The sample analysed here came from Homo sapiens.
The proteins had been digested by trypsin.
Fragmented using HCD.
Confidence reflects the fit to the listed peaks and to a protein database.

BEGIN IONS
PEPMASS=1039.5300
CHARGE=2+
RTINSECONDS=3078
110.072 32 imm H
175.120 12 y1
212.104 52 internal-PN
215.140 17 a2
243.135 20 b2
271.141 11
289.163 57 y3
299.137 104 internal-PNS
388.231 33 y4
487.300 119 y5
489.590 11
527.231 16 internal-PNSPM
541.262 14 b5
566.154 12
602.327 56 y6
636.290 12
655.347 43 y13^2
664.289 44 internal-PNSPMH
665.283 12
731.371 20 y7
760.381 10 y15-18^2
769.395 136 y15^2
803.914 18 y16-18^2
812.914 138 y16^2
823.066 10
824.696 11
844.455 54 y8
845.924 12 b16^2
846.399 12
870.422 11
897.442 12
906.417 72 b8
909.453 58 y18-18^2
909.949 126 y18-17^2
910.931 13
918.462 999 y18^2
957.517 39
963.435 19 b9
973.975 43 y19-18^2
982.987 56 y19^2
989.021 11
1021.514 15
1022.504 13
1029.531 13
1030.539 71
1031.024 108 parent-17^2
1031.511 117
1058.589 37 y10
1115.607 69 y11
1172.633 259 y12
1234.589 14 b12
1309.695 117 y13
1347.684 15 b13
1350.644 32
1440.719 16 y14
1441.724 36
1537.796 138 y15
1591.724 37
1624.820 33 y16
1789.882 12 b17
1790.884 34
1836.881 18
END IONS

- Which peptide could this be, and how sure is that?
  LEPNSPMHGGTLLEDVVGGR (confidence 0.99)

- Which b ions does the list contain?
  b2, b5, b8, b9, b12, b13, b16 and b17.

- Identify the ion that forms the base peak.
  Assignment for m/z 918.462: y18^2, i.e. the last 18 residues (PNSPMHGGTLLEDVVGGR), charge 2+.

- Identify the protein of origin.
  HAUS augmin-like complex subunit 6 (HAUS6, Q7Z4H7), residues 801 to 820.

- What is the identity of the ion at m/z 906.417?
  m/z 906.417 is labelled b8, which refers to the first 8 residues (LEPNSPMH), charge 1+.